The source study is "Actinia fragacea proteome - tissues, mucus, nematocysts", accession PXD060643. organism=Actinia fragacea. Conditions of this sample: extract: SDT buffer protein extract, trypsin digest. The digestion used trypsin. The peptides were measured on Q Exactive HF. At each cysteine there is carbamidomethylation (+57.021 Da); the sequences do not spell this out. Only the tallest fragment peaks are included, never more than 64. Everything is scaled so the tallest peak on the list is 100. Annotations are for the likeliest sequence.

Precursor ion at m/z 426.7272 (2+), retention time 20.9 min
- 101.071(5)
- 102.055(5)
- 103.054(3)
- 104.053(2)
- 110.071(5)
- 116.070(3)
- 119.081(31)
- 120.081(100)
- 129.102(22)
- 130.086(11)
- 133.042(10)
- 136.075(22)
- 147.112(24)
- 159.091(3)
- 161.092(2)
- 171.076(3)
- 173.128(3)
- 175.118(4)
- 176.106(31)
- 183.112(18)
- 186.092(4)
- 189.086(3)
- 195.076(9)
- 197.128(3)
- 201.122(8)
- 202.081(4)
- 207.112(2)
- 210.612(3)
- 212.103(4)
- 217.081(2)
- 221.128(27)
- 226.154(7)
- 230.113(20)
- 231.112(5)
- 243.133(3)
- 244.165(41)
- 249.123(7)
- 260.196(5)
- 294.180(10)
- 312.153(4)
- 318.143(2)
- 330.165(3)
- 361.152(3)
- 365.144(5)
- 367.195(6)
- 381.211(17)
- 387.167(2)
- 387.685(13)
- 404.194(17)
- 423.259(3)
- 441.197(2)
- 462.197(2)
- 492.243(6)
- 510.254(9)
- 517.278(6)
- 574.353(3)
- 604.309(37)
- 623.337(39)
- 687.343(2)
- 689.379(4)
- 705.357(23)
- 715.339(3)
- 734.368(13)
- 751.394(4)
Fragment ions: immonium F (120.081); y5 (623.337); y1 (147.112); y1-H2O (129.102); b2 (230.113); y3 (381.211); y6-NH3 (734.368); y1-NH3 (130.086); y2 (294.180); y4 (510.254); y6-H2O²⁺ (367.195); y4-H2O (492.243); immonium E (102.055); immonium Q (101.071); internal LES-H2O (312.153); y6 (751.394); b2-H2O (212.103); internal LES (330.165)
Best match: TQLESFK
ID confidence: confident
Alternatives: none
Modified residues: none
Formula: C38H61N9O13
Mass error: +1.1 ppm
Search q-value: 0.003
Protein match: Dynactin subunit 2-B-like (LOC116301145, A0A6P8IH23)
Observed mass: 851.440 Da